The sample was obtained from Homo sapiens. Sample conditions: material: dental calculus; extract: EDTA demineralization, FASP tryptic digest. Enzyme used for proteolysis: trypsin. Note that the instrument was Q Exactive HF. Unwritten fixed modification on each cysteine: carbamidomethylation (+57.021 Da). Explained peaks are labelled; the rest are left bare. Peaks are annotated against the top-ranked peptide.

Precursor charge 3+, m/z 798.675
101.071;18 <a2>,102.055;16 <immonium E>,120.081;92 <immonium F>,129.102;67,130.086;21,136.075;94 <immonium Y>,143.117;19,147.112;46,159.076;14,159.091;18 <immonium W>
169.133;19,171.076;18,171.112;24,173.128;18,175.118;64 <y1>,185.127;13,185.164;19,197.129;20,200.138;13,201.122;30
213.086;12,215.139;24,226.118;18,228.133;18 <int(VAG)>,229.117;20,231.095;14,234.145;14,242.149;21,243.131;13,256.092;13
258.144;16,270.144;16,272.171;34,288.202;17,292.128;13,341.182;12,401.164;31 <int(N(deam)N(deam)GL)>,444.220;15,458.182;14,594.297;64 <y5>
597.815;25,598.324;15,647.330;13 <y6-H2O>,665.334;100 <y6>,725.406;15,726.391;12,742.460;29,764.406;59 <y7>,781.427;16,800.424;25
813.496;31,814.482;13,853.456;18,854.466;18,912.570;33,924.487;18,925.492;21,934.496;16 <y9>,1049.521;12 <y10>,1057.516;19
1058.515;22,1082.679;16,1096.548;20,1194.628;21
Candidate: AGM(ox)EWYQTCSN(deam)N(deam)GLVAGFQSR, 35% or AGM(ox)EWYQ(deam)TCSNN(deam)GLVAGFQSR, 35% or AGMEW(ox)YQTCSN(deam)N(deam)GLVAGFQSR, 10% or something unlisted, 20%
Neutral mass: 2393.003 Da